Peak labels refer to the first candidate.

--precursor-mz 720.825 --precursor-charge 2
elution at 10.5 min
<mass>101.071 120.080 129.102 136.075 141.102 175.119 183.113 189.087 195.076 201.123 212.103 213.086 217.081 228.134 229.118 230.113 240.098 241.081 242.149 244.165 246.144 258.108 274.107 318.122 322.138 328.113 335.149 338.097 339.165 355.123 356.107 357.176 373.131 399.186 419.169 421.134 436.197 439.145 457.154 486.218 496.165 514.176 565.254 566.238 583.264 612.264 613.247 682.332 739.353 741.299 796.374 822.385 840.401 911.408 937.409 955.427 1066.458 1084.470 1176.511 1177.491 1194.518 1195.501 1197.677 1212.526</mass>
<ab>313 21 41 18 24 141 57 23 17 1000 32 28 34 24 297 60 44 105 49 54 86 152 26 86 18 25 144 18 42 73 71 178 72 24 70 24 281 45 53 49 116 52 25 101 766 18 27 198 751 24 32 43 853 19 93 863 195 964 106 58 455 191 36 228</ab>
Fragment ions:
175.119,y1 +R
335.149,y2 +C(+57.02)
436.197,y3 +T
583.264,y4 +F
682.332,y5 +V
739.353,y6 +G
840.401,y7 +T
955.427,y8 +D
1084.470,y9 +E
1212.526,y10 +Q
229.118,b2 +DL
357.176,b3 +Q
486.218,b4 +E
318.122,y2-NH3
419.169,y3-NH3
565.254,y4-H2O
566.238,y4-NH3
822.385,y7-H2O
937.409,y8-H2O
1066.458,y9-H2O
1194.518,y10-H2O
1195.501,y10-NH3
339.165,b3-H2O
741.299,b7-H2O
201.123,a2
189.087,int(DT-CO)
217.081,int(DT)
230.113,int(QE-CO)
240.098,int(QE-H2O)
242.149,int(LQ)
258.108,int(QE)
101.071,imm Q
120.080,imm F
What it could be:
- DLQEDTGVFTC(+57.02)R 0.99
Modifications: carbamidomethylation on C11
Bond coverage: 10 of 11
Precursor neutral mass: 1439.635 Da
Order taken from the database: D1-L2

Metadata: Digestion: trypsin. Instrument | Orbitrap Fusion Lumos.